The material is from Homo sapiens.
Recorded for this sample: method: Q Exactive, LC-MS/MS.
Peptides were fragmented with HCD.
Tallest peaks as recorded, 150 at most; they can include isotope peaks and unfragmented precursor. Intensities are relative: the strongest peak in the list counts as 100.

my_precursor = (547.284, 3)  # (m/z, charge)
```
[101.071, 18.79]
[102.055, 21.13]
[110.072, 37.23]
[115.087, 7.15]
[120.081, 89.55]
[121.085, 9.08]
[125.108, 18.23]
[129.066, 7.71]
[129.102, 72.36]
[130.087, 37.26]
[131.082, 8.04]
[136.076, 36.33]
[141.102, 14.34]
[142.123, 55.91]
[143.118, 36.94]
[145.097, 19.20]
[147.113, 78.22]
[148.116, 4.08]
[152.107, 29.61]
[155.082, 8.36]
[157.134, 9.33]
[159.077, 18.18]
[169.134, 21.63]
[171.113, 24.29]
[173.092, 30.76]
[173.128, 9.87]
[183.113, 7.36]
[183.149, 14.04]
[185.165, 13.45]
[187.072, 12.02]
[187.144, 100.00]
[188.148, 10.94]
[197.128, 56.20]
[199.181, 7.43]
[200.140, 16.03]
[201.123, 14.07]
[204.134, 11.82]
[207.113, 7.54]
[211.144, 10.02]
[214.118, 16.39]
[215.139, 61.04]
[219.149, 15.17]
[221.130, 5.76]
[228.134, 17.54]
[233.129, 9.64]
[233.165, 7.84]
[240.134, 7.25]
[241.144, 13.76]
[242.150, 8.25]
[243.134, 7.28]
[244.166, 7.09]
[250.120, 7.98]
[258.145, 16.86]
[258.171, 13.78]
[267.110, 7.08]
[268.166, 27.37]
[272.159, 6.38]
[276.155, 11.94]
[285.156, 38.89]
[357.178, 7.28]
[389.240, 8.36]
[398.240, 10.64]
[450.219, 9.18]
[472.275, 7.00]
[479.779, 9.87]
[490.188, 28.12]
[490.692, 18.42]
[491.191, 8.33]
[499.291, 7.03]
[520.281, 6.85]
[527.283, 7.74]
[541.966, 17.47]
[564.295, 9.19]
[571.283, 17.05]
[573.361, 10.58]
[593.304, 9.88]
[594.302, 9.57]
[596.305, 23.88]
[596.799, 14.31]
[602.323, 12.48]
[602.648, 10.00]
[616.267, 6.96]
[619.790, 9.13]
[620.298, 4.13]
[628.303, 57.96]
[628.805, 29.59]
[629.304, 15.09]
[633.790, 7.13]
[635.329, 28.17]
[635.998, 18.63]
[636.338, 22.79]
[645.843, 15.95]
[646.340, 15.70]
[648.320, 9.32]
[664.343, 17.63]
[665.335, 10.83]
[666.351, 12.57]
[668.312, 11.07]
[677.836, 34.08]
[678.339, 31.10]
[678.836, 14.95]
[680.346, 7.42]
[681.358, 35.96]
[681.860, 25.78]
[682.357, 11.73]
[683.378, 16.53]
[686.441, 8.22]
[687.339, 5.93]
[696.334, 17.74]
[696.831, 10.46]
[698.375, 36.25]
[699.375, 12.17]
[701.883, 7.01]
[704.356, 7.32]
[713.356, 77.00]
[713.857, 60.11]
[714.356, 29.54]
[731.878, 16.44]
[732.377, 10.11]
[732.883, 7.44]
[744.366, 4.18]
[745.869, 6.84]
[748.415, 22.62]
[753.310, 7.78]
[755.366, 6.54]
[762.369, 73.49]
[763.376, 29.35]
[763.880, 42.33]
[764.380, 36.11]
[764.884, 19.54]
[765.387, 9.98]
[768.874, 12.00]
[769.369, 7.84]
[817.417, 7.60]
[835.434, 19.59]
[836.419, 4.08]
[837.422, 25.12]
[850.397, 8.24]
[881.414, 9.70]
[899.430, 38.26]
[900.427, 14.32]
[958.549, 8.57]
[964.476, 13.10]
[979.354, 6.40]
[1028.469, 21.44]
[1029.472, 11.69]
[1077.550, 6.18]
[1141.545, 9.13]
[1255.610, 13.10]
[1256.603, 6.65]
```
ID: LTAVNLEHPEM(ox)LEK (99%)
Modifications: oxidation on M11
Intensity explained: 56%
Protein: Glutathione S-transferase kappa 1 (GSTK1, Q9Y2Q3)
Species: Homo sapiens
Precursor neutral mass: 1638.830 Da
Order not shown by the fragments: P9-M11
Peak assignments: 102.055 = imm. E | 110.072 = imm. H | 129.102 = y1-H2O | 130.087 = y1-NH3 | 147.113 = y1 | 148.116 = y1 13C | 187.144 = a2 | 188.148 = a2 13C | 197.128 = b2-H2O | 215.139 = b2 | 258.145 = y2-H2O | 268.166 = b3-H2O | 272.159 = int. TAV | 276.155 = y2 | 285.156 = int. AVN | 357.178 = int. NLE | 389.240 = y3 | 398.240 = int. AVNL | 450.219 = y7++ | 472.275 = y4-CH4SO | 499.291 = b5 | 571.283 = y9++ | 596.305 = y10-CH4SO++ | 616.267 = int. PEM(ox)LE | 619.790 = y10-NH3++ | 628.303 = y10++ | 628.805 = y10++ 13C | 629.304 = y10++ 13C2 | 645.843 = y11-CH4SO++ | 646.340 = y11-CH4SO++ 13C | 677.836 = y11++ | 678.339 = y11++ 13C | 678.836 = y11++ 13C2 | 681.358 = y12-CH4SO++ | 681.860 = y12-CH4SO++ 13C | 682.357 = y12-CH4SO++ 13C2 | 698.375 = y6-CH4SO | 699.375 = y6-CH4SO 13C | 704.356 = y12-H2O++ | 713.356 = y12++ | 713.857 = y12++ 13C | 714.356 = y12++ 13C2 | 731.878 = y13-CH4SO++ | 732.377 = y13-CH4SO++ 13C | 732.883 = y13-CH4SO++ 13C2 | 744.366 = y6-H2O | 755.366 = y13-NH3++ | 762.369 = y6 | 763.376 = y6 13C | 763.880 = y13++ | 764.380 = y13++ 13C | 764.884 = y13++ 13C2 | 765.387 = y13++ 13C3 | 835.434 = y7-CH4SO | 881.414 = y7-H2O | 899.430 = y7 | 900.427 = y7 13C | 964.476 = y8-CH4SO | 1028.469 = y8 | 1029.472 = y8 13C | 1255.610 = y10 | 1256.603 = y10 13C